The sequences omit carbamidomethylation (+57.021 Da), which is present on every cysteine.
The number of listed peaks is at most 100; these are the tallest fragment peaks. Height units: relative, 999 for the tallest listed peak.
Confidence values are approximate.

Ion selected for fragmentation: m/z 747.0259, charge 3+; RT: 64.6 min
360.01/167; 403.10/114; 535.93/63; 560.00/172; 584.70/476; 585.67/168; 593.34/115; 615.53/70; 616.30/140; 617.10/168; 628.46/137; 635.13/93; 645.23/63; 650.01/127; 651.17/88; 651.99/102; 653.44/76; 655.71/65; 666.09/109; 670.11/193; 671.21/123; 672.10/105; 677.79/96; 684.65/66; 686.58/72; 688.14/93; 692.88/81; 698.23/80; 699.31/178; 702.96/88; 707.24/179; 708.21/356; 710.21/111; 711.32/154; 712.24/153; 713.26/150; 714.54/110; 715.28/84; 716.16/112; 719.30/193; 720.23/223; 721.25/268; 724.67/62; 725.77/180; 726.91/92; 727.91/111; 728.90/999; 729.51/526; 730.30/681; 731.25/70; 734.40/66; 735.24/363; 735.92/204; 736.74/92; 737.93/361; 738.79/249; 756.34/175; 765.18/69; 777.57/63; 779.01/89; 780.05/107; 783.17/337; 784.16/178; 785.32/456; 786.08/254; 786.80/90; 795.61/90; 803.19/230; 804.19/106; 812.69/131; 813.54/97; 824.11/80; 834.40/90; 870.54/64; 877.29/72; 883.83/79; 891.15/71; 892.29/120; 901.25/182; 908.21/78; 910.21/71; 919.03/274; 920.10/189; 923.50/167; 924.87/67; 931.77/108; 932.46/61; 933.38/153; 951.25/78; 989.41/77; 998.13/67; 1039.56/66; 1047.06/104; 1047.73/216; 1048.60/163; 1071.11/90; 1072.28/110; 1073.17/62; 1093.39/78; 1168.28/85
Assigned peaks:
mz,ion
593.34,y4
628.46,y10(2+)
728.90,y12(2+) +NS
785.32,y13(2+) +I
870.54,y15(2+) +GL
919.03,y16(2+) +P
403.10,b4
584.70,b12(2+)
795.61,b15(2+) +YEE
824.11,b16(2+) +G
1047.06,b19(2+) +WM[Oxidation]I
Sequences that fit:
#1 LSDSPGLINSSPYEEGWM[Oxidation]IK (98%)
PTMs: oxidation on M18
Calculated mass: 2238.0515 Da
Matched intensity: 19%
Neutral mass: 2238.056 Da
Stretches of unproven order: L1-S4, G6-L7, N9-S10, S11-P12, Y13-E15, W17-I19

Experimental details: Enzymatic digestion was performed using trypsin. Peptides were fragmented with CID. Fragment masses are of low resolution, good to about 0.5 m/z.